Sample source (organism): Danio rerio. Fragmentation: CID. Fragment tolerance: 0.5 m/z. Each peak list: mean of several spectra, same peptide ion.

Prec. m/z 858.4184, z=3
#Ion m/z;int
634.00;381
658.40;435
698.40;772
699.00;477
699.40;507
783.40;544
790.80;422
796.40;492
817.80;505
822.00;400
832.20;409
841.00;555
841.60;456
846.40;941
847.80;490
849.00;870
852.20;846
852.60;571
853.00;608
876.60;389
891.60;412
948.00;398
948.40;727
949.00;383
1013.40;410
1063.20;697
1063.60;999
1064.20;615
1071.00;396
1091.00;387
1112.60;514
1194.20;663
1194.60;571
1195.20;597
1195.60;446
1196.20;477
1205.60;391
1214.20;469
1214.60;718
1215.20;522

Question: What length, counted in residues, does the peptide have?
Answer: The peptide has 23 residues.

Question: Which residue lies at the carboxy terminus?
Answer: Lysine (K)

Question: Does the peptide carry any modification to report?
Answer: The answer is no.

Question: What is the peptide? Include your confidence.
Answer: SVYVTEITDGLHFYAQDVETGTK
Reliability: 0.99

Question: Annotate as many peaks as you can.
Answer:
849.00  b15(2+)
698.40  y12(2+)
948.40  y9
1063.20  y19(2+)
1194.20  y21(2+)
852.60  precursor-H2O(3+)
841.00  y15(2+)
783.40  y14(2+)
1112.60  y20(2+)
1214.20  b22(2+)
658.40  b12(2+)
891.60  y16(2+)
948.00  y17(2+)